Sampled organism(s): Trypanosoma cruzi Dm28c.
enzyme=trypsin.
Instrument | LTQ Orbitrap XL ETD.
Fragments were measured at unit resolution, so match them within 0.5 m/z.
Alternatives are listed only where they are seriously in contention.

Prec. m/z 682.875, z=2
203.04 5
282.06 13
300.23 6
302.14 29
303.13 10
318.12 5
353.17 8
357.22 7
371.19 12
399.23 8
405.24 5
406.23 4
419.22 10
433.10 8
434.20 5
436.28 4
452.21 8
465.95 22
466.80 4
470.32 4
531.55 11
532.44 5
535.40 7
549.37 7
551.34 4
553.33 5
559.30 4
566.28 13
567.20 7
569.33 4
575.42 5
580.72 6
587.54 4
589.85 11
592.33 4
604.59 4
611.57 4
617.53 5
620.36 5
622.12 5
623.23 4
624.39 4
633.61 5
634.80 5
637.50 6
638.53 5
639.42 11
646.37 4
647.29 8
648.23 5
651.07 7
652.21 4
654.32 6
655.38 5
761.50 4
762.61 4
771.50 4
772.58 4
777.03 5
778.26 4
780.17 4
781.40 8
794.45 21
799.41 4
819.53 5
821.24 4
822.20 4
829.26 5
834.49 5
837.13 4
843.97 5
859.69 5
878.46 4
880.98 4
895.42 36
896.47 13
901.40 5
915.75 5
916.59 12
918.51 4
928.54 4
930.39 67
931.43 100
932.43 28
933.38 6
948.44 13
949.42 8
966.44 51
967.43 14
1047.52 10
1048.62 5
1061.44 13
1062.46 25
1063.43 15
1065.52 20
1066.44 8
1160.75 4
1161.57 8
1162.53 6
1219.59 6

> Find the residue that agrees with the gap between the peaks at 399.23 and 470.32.
With a residue mass of 71.04, alanine (A) matches the gap of 71.09.

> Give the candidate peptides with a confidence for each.
* VSIVATDIFTGNK, probability 99%

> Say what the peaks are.
318.12 -> y3 | 419.22 -> y4 | 566.28 -> y5 | 794.45 -> y7 | 895.42 -> y8 | 966.44 -> y9 | 1065.52 -> y10 | 589.85 -> y11(2+) | 399.23 -> b4 | 470.32 -> b5 | 799.41 -> b8 | 1047.52 -> b10 | 948.44 -> y9-H2O | 1161.57 -> y11-NH3 | 282.06 -> b3-H2O | 452.21 -> b5-H2O | 553.33 -> b6-H2O | 781.40 -> b8-H2O | 928.54 -> b9-H2O | 371.19 -> a4 | 918.51 -> a9 | 896.47 -> y8 M+1 | 967.43 -> y9 M+1 | 1048.62 -> b10 M+1 | 1066.44 -> y10 M+1 | 1162.53 -> y11-NH3 M+1

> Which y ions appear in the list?
y3, y4, y5, y7, y8, y9, y10 and y11.

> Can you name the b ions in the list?
b4, b5, b8 and b10.

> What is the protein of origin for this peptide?
Eukaryotic translation initiation factor 5A (C4B63_19g167, A0A2V2VLM6), residues 59 to 71 (shared; other genes: 1).

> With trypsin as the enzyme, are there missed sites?
None present.